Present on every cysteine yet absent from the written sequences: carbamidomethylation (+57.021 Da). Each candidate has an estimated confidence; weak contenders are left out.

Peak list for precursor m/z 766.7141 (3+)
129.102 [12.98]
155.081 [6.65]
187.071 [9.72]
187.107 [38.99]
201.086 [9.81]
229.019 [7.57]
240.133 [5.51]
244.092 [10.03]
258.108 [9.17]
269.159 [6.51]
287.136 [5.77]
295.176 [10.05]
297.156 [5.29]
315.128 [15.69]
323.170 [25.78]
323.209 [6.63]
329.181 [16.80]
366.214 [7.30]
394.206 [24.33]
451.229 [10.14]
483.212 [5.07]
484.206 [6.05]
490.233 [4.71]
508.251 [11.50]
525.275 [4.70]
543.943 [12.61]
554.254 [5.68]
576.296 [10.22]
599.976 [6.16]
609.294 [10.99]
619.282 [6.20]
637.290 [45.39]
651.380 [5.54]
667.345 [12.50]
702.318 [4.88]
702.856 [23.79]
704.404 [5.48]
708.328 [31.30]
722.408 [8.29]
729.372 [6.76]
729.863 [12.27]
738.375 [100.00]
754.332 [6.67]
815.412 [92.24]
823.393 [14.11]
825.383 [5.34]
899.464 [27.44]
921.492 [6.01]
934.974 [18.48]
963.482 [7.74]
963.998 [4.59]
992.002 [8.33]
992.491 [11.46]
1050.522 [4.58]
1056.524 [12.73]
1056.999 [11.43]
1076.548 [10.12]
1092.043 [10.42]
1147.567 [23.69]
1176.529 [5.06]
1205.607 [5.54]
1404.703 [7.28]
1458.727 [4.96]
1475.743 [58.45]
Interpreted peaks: 187.11 -> y2 +AP, 823.39 -> y10, 329.18 -> b3 +KAE, 651.38 -> b6 +PPK, 722.41 -> b7 +A, 1205.61 -> b11, 667.35 -> b12^2 +Q, 1404.70 -> b13 +A, 702.86 -> b13^2, 1475.74 -> b14 +A, 738.38 -> b14^2, 815.41 -> b16^2 +PG, 899.46 -> b18^2 +PA, 934.97 -> b19^2 +A, 963.48 -> b20^2 +G, 992.00 -> b21^2 +G, 1056.52 -> b22^2 +E, 1092.04 -> b23^2 +A, 483.21 -> y6-18, 554.25 -> y7-18, 708.33 -> y9-18, 704.40 -> b7-18, 1458.73 -> b14-17, 729.37 -> b14-18^2, 729.86 -> b14-17^2, 155.08 -> int. PG, 187.07 -> int. GE, 201.09 -> int. AE, 240.13 -> int. AAP, 244.09 -> int. GGE, 258.11 -> int. EQ, 297.16 -> int. AAPG, 315.13 -> int. AGGE, 323.17 -> int. APGP, 323.21 -> int. PPK, 394.21 -> int. PGPAA, 451.23 -> int. PGPAAG, 484.21 -> int. PEQE
Potential peptides:
- KAEPPKAPEQEQAAPGPAAGGEAP | 0.99
Modified residues: none | Formula: C99H156N28O35 | Precursor mass error: -3.6 ppm | Matched intensity: 73% | Cleavages seen: 14 of 23 | From protein: Brain acid soluble protein 1 (BASP1, P80723) | Protein positions: 97-120 | Protein's organism: Homo sapiens | Precursor neutral mass: 2297.120 Da

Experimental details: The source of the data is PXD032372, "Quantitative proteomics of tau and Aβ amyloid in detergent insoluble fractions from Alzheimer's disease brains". Sample: Homo sapiens. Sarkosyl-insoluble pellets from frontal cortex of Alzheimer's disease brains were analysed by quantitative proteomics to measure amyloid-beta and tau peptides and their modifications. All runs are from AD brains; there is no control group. Conditions of this sample: material: frontal cortex; clinical group: Alzheimer's disease. The sample was digested using Lys-N. Acquisition details: instrument Orbitrap Eclipse, fragmentation HCD.